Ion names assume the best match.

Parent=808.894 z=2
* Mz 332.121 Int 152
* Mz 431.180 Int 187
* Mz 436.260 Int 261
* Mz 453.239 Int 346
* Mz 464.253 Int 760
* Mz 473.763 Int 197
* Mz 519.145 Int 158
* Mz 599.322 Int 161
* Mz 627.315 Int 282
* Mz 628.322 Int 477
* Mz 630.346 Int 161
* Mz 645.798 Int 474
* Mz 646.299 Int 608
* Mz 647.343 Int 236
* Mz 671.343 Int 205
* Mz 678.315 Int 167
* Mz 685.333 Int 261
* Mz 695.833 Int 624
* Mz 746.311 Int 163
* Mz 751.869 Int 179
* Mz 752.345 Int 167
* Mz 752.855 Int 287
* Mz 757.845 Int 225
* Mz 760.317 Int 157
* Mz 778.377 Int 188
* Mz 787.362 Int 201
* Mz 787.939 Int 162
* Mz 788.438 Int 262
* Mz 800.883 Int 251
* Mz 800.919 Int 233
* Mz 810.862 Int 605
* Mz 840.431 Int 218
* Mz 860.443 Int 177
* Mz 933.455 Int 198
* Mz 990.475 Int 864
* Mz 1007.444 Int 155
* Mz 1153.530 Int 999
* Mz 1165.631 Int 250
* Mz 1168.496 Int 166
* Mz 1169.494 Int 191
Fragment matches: 436.260: a4+, 464.253: b4+, 599.322: a5+, 627.315: b5+, 645.798: y11++, 646.299: y11++ M+1, 678.315: b12++, 752.345: y13++, 840.431: b8+, 933.455: y8+, 990.475: y9+, 1153.530: y10+
Potential peptides: {"INVHYGGVQNLC[Carbamidomethyl]SR": 0.90}
Formula: C68H109N23O21S | Calculated mass: 1615.7889 Da | Share of listed intensity explained: 43% | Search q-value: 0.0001 | Cleavage: one end was not made by the enzyme

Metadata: Sample details: organism: Macaca fascicularis; material: sperm. Cleavage enzyme: trypsin. Instrument of acquisition: timsTOF Pro.